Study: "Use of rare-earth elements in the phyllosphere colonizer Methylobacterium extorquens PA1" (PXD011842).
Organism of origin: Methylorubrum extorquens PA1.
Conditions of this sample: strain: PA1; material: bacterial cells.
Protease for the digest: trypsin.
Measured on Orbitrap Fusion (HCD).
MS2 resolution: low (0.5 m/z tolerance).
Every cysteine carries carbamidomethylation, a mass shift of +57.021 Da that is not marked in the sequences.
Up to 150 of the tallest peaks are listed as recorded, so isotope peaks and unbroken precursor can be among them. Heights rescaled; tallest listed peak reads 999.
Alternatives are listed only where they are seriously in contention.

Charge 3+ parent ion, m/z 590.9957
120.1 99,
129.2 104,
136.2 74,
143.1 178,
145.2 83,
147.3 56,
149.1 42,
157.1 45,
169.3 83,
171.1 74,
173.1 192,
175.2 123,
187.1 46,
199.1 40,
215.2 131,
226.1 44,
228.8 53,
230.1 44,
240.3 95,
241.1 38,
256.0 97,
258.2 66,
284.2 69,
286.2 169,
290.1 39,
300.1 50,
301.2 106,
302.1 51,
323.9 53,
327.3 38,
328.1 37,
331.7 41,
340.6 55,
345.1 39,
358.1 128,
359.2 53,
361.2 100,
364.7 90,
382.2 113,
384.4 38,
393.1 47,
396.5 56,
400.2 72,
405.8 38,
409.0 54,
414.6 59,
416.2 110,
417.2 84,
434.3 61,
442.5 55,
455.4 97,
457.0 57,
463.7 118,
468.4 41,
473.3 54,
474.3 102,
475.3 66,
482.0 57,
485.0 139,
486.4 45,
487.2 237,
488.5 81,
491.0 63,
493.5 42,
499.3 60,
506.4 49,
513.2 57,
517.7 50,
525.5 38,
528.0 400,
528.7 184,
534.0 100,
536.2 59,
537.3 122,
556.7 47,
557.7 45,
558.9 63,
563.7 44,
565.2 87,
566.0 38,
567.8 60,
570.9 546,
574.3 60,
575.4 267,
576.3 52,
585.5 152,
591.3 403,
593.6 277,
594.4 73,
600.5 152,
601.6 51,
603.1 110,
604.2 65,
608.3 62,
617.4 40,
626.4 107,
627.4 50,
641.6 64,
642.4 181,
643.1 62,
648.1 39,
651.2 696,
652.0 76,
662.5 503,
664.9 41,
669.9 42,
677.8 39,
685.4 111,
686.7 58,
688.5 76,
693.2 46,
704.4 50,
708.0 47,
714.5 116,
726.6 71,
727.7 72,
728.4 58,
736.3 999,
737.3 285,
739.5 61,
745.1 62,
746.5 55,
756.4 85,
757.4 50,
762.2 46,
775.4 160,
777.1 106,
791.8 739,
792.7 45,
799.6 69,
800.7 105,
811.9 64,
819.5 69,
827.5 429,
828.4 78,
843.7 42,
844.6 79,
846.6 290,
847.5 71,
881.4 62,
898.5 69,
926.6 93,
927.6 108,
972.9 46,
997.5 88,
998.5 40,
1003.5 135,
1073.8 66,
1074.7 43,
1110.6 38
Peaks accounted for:
y1 +R	175.2
y3 +LQ	416.2
y4 +A	487.2
y5 +L	600.5
y6 +K	728.4
y6++	364.7
y10++	593.6
y11++ +D	651.2
y13++ +GI	736.3
b1 +(+43.01)-E	173.1
b2 +Q	301.2
b3 +G	358.1
y2-NH3	286.2
y5 M+1	601.6
First choice: (+43.01)-EQGIDLTKDKLALQR (probable, 90%)
Elemental formula: C75H131N23O26 | Mass error: +1.0 ppm | Matched intensity: 21% | Protein match: Chaperone protein DnaK (dnaK, A9W6R7) | Location: 242-256 | Organism: Methylorubrum extorquens